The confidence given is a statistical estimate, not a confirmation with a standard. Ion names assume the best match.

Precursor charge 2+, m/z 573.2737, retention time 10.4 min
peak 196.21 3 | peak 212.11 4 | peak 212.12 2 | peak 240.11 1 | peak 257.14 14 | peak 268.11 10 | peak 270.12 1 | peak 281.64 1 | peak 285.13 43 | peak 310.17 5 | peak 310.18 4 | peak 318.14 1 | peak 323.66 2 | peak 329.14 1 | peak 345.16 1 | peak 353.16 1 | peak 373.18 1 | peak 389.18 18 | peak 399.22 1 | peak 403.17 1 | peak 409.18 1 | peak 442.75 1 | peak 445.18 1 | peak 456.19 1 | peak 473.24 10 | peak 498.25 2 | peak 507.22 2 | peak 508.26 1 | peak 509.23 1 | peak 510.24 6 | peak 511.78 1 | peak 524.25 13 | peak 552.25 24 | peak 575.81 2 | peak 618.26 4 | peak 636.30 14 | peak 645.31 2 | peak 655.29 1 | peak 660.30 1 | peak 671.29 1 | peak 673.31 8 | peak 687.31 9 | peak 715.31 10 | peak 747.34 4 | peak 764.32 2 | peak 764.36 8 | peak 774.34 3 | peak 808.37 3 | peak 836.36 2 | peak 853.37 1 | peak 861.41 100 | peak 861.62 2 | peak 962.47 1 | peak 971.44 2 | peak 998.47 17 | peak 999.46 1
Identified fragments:
y6 861.41
b2 285.13
internal PQYY 552.25
internal PQY 389.18
y7 998.47
a2 257.14
y4 636.30
y3 473.24
internal PQYYY 715.31
y5 764.36
b5 673.31
b4 510.24
y5-NH3 747.34
y2 310.18
internal QYYY 618.26
a6 808.37
a5 645.31
b6 836.36
Ranked matches:
1) FHPQYYYK: confident, 99%
Monoisotopic mass: 1144.5342 Da; Precursor mass error: -1.2 ppm; Explained intensity: 76%; Bonds covered: 6 of 7; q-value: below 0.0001; Protein: Chromatin structure-remodeling complex subunit RSC4 (RSC4, Q02206); Residues: 88-95; Species: Saccharomyces cerevisiae; Neutral mass: 1144.533 Da

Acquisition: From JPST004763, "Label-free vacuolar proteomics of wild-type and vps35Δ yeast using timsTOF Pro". The biological material was derived from Saccharomyces cerevisiae. Sample conditions: strain: BY4741; material: isolated vacuoles; genotype: vps35 deletion; time: stationary phase. Protease for the digest: trypsin. The mass spectrometer used for acquisition was timsTOF Pro.